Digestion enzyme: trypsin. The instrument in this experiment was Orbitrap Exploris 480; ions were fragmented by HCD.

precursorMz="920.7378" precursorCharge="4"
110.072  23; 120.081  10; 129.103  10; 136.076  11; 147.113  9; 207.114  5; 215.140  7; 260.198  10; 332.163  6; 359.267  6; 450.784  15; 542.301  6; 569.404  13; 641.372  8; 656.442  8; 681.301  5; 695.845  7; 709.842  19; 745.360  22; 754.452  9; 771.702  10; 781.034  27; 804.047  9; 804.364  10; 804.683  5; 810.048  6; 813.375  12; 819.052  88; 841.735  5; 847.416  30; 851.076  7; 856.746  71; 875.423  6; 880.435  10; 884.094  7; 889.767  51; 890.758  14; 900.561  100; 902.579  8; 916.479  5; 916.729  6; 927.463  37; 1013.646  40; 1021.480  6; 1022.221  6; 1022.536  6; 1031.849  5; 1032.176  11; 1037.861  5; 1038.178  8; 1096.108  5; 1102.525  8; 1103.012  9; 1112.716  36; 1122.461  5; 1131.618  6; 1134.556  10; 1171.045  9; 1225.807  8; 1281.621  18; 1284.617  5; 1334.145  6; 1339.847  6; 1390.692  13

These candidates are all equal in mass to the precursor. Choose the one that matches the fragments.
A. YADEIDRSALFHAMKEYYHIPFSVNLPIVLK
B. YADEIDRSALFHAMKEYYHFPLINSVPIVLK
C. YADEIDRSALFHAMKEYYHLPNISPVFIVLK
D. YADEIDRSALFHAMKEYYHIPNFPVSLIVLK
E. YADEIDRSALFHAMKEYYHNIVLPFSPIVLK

E (YADEIDRSALFHAMKEYYHNIVLPFSPIVLK). Series b and y, matched ions: 15 for A, 14 for B, 15 for C, 14 for D and 27 for E.

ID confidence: 0.99
What each peak is: 110.072 -> imm H | 120.081 -> imm F | 129.103 -> y(1)-H2O | 136.076 -> imm Y | 147.113 -> y(1) | 207.114 -> a(2) | 260.198 -> y(2) | 332.163 -> int PFS | 359.267 -> y(3) | 450.784 -> y(8)++ | 542.301 -> int PFSPI | 569.404 -> y(5) | 641.372 -> int PFSPIV | 656.442 -> y(6) | 709.842 -> b(12)++ | 745.360 -> b(13)++ | 781.034 -> b(19)+++ | 819.052 -> b(20)+++ | 856.746 -> b(21)+++ | 889.767 -> b(22)+++ | 900.561 -> y(8) | 916.479 -> p-NH3++++ | 916.729 -> p-NH3++++ isotope | 927.463 -> b(23)+++ | 1013.646 -> y(9) | 1021.480 -> b(9) | 1037.861 -> b(26)+++ | 1096.108 -> y(18)++ | 1102.525 -> b(18)++ | 1112.716 -> y(10) | 1131.618 -> y(19)++ | 1134.556 -> b(10) | 1171.045 -> b(19)++ | 1225.807 -> y(11) | 1281.621 -> b(11) | 1284.617 -> b(21)++ | 1334.145 -> b(22)++ | 1339.847 -> y(12) | 1390.692 -> b(23)++